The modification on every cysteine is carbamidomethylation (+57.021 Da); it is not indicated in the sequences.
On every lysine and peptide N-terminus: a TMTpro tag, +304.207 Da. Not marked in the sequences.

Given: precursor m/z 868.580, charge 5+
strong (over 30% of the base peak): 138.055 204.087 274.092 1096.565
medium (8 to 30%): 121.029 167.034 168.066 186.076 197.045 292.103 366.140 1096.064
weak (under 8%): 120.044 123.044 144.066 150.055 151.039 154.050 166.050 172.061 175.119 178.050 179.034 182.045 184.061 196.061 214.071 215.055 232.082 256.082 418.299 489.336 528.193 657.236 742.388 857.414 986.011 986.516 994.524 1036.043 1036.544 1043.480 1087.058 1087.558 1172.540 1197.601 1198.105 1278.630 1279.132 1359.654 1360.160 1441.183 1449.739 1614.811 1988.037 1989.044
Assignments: y1+ (175.119) | y5+ (742.388) | y6+ (857.414) | y8+ (1043.480) | b1+ (418.299) | b2+ (489.336) | HexNAc fragment (138.055) | HexNAc fragment (144.066) | HexNAc-2H2O (168.066) | HexNAc-H2O (186.076) | HexNAc (204.087) | HexHexNAc (366.140) | Hex2HexNAc (528.193) | Y0++ (994.524) | Y1++ (1096.064) | Y2++ (1197.601) | Y3++ (1278.630) | Y4++ (1359.654) | Y0+ (1988.037) | Y1++ isotope (1096.565) | Y2++ isotope (1198.105) | Y3++ isotope (1279.132) | Y4++ isotope (1360.160) | Y0+ isotope (1989.044)
ID: LANLTQGEDQYYLR, glycosylated (about 2351 Da of glycan, composition uncertain)
Assignment confidence: 0.90
Precursor neutral mass: 4337.864 Da

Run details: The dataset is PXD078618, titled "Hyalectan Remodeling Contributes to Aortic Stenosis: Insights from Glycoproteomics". Material from Homo sapiens was analysed. Sample conditions: material: aortic valve leaflet; extract: guanidine HCl extract, glycopeptide enriched (HILIC-Z); multiplexed groups: control valve, noncalcified and calcified regions of diseased valve, pooled reference. The proteins had been digested by trypsin. Instrument: Orbitrap Ascend; fragmentation: HCD.